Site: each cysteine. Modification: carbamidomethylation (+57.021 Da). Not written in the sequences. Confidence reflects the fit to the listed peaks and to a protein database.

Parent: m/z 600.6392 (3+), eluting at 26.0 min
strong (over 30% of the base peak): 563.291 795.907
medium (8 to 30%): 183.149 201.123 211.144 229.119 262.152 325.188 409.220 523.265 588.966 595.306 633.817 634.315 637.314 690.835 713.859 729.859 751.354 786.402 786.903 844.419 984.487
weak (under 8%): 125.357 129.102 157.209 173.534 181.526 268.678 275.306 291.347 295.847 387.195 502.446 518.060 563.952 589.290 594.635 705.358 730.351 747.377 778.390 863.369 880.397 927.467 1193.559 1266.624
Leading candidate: EVLHKALEENNNFSR, probability 0.99
PTMs: none
Chemical formula: C77H122N24O26
Calculated monoisotopic mass: 1798.8962 Da
Mass error: -0.2 ppm
Matched intensity: 27%
Protein: Stathmin-3 (STMN3, Q9NZ72)
Position in protein: 116-130
Fragment matches: 262.152 y2, 201.123 a2, 523.265 y4, 637.314 y5, 409.220 y3, 751.354 y6, 729.859 y12 2+, 786.903 y13 2+ 13C, 229.119 b2, 786.402 y13 2+, 863.369 y7-NH3, 1193.559 y10, 594.635 precursor-H2O 3+, 880.397 y7

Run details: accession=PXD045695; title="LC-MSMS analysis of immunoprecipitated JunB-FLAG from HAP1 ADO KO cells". Derived from Homo sapiens. The sample: strain: HAP1; material: cells; genotype: ADO knockout, transfected with JUNB-FLAG plasmid; health: chronic myelogenous leukemia derived cell line; treatment: non-targeting control siRNA; dose: 25 nM siRNA; medium: IMDM; extract: JUNB-FLAG immunoprecipitation (Flag-Trap), Arg-C digest. Setup: Orbitrap Eclipse, HCD.